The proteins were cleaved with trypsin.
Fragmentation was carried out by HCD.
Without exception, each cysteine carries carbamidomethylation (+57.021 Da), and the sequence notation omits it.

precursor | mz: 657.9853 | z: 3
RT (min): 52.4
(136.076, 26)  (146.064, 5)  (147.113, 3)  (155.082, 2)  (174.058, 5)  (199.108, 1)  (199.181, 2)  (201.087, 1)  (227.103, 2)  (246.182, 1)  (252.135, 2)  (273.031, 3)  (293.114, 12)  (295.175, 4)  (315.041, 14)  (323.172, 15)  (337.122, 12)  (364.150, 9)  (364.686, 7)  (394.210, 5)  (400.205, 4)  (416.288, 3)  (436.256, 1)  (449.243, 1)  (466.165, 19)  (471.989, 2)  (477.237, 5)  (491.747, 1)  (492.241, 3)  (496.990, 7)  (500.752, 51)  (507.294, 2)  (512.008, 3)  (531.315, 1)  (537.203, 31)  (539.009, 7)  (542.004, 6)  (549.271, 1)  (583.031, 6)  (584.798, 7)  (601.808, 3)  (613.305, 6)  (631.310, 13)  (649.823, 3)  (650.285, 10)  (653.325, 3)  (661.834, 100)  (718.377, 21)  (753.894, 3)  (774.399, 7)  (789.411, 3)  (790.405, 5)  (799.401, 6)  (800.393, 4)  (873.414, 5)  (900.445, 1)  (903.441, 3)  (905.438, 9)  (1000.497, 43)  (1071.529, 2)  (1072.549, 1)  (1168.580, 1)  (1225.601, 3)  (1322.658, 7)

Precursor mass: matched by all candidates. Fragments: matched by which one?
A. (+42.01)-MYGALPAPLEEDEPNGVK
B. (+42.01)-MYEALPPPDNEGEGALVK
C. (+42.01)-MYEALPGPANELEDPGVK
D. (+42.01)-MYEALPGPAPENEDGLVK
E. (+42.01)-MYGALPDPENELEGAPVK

D = (+42.01)-MYEALPGPAPENEDGLVK.

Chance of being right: 99%
Peak annotations: 147.113 = y1 | 246.182 = y2 | 416.288 = y4 | 531.315 = y5 | 774.399 = y7 | 903.441 = y8 | 1000.497 = y9 | 500.752 = y9(2+) | 1071.529 = y10 | 1168.580 = y11 | 584.798 = y11(2+) | 1225.601 = y12 | 613.305 = y12(2+) | 1322.658 = y13 | 661.834 = y13(2+) | 718.377 = y14(2+) | 753.894 = y15(2+) | 174.058 = b1 | 337.122 = b2 | 466.165 = b3 | 537.203 = b4 | 650.285 = b5 | 491.747 = y9-H2O(2+) | 492.241 = y9-NH3(2+) | 653.325 = y13-NH3(2+) | 146.064 = a1 | 155.082 = internal PG | 199.108 = internal PE-CO | 201.087 = internal EA | 227.103 = internal PE | 252.135 = internal PGP | 293.114 = internal YE | 323.172 = internal PGPA | 364.150 = internal YEA | 477.237 = internal YEAL | 549.271 = internal PGPAPE | 136.076 = immonium Y